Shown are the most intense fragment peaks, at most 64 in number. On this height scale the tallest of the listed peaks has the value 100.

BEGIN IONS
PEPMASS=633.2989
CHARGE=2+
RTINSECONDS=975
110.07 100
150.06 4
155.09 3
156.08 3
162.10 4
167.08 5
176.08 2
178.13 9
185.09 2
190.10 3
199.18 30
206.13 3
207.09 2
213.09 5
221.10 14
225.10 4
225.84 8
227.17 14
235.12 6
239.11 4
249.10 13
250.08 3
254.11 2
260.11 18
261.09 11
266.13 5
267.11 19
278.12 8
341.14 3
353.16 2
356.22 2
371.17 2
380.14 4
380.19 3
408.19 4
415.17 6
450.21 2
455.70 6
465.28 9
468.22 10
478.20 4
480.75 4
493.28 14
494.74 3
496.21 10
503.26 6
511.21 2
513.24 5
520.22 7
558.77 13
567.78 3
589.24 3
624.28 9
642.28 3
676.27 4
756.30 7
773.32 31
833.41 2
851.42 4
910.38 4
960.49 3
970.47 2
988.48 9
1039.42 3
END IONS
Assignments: 150.06 [y1], 278.12 [y2], 415.17 [y3], 589.24 [y5], 676.27 [y6], 773.32 [y7], 910.38 [y8], 455.70 [y8²⁺], 1039.42 [y9], 520.22 [y9²⁺], 227.17 [b2], 356.22 [b3], 493.28 [b4], 851.42 [b8], 988.48 [b9], 494.74 [b9²⁺], 558.77 [b10²⁺], 260.11 [y2-H2O], 261.09 [y2-NH3], 756.30 [y7-NH3], 511.21 [y9-H2O²⁺], 833.41 [b8-H2O], 970.47 [b9-H2O], 199.18 [a2], 465.28 [a4], 960.49 [a9], 167.08 [internal PS-H2O], 185.09 [internal PS], 207.09 [internal SH-H2O], 225.10 [internal SH], 235.12 [internal HP], 239.11 [internal EH-CO], 249.10 [internal EH-H2O], 266.13 [internal HQ], 267.11 [internal EH], 353.16 [internal SHQ], 380.19 [internal IEH], 496.21 [internal PSSSH], 110.07 [imm. H]
ID: LIEHPSSSHQM
P(correct): 99%
Modifications: none
Elemental formula: C53H84N16O18S
Precursor mass error: -3.0 ppm
Species: Homo sapiens
Order not fixed by the main ion series: none

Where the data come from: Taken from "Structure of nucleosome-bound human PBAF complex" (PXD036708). The sample comes from Homo sapiens. Experimental condition: strain: Expi293F; material: purified recombinant PBAF complex bound to acetylated nucleosome; treatment: DSS cross-linking with ADP-BeF3. Proteolysis: trypsin. MS/MS on Q Exactive, fragmentation by HCD.